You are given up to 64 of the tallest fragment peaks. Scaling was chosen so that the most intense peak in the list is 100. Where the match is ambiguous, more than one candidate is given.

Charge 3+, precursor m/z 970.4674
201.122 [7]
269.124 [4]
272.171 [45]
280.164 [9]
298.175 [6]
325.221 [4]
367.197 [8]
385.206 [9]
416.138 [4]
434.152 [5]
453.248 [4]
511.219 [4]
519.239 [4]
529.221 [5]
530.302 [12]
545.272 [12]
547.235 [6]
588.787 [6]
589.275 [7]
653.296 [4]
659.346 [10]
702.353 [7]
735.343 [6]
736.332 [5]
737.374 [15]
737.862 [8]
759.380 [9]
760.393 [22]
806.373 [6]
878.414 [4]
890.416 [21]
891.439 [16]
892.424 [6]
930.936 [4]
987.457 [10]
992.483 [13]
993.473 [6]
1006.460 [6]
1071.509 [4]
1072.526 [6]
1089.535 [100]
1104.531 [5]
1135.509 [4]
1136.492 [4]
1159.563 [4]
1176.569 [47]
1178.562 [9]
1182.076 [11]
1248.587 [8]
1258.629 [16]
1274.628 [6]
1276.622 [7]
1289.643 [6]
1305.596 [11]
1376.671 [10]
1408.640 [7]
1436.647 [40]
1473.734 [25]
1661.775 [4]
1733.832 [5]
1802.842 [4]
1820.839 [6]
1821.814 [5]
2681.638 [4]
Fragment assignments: 201.122 -> SL internal, 280.164 -> PSL-18 internal, 298.175 -> PSL internal, 385.206 -> PSLS internal, 416.138 -> b5-18, 434.152 -> b5, 519.239 -> a6, 529.221 -> b6-18, 530.302 -> y5, 545.272 -> y10^2, 547.235 -> b6, 588.787 -> y11^2, 589.275 -> PPHQE internal, 659.346 -> y6, 702.353 -> PPHQEI internal, 737.374 -> y14^2, 760.393 -> y7, 891.439 -> y8, 992.483 -> y9, 1006.460 -> b10, 1089.535 -> y10, 1135.509 -> b11, 1176.569 -> y11, 1182.076 -> y22^2, 1248.587 -> b12, 1289.643 -> y12, 1305.596 -> b13, 1376.671 -> y13, 1436.647 -> b14, 1473.734 -> y14, 1733.832 -> b17, 1802.842 -> b18-18, 1820.839 -> b18
Candidate: SSGSDLPPHQEIGMPSLSPTMTEGNIAR [0.99]
Modifications: none
Elemental formula: C121H197N35O44S2
Calculated monoisotopic mass: 2908.3695 Da
Precursor mass error: +3.7 ppm
Explained intensity: 66%
Observed mass: 2908.380 Da

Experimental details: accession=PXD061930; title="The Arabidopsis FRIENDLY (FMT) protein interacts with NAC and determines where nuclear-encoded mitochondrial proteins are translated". Sample organism: Arabidopsis thaliana. Cleaved with trypsin. Instrument used: Q Exactive Plus.